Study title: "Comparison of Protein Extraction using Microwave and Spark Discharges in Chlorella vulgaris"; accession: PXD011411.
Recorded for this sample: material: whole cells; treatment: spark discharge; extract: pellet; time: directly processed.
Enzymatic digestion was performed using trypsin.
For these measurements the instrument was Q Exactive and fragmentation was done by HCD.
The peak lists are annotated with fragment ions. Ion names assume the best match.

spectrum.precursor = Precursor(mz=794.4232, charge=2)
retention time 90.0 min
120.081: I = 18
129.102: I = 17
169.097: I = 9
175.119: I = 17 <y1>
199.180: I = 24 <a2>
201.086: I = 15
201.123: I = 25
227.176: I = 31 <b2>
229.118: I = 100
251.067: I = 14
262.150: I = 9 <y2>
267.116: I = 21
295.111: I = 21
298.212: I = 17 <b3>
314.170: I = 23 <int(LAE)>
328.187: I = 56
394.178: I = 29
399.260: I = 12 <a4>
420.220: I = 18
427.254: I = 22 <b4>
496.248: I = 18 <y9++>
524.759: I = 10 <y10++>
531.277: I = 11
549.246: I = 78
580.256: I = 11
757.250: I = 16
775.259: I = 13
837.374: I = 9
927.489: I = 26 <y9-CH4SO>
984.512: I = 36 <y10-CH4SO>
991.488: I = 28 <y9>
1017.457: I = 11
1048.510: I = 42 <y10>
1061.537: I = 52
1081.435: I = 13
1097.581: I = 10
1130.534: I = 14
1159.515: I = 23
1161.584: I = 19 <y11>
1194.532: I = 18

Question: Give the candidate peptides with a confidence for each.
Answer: LLAELGPGSM(ox)IEVSR (near certain, 98%)

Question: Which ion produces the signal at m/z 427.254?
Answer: The ion at m/z 427.254 is b4, corresponding to the first 4 residues (LLAE), charge 1+.

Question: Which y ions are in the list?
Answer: y1, y2, y9, y10 and y11.

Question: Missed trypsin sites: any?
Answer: No site was missed.

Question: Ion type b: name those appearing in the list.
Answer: b2, b3 and b4.